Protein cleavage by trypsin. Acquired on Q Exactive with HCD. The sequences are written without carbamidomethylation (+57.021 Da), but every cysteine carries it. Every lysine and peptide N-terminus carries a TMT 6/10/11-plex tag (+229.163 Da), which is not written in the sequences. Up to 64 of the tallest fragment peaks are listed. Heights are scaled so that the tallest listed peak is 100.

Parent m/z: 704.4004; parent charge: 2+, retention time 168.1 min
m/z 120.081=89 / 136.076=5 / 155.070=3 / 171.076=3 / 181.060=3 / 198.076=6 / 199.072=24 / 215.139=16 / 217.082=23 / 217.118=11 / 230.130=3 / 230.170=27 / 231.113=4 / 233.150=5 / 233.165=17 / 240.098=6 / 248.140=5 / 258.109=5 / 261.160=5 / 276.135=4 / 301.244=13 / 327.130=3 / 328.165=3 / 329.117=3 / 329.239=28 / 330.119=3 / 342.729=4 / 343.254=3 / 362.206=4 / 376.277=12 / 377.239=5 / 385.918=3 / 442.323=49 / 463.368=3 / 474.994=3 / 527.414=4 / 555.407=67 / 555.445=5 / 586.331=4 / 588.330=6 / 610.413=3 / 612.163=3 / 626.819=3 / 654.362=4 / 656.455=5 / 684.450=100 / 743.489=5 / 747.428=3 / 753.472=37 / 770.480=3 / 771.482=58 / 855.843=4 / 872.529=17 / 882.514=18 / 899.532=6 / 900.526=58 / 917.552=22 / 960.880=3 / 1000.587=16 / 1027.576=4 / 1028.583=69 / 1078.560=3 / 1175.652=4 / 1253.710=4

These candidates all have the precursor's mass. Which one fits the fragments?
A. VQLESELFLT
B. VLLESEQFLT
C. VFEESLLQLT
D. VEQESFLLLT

Candidate B. Matched b and y ions by option: 4 for A, 9 for B, 3 for C and 4 for D.

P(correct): 99%
What each peak is:
120.081 Imm-F
199.072 internal-ES-H2O
215.139 y2-H2O
217.082 internal-ES
230.170 tag ion
233.150 y2
233.165 internal-FL-CO
240.098 internal-EQ-H2O
248.140 internal-QF-CO
258.109 internal-EQ
261.160 internal-FL
276.135 internal-QF
301.244 a1
329.239 b1
362.206 y3-H2O
442.323 b2
527.414 a3
555.407 b3
656.455 a4
684.450 b4
743.489 a5
753.472 b5-H2O
771.482 b5
872.529 a6
882.514 b6-H2O
900.526 b6
1000.587 a7
1028.583 b7
1175.652 b8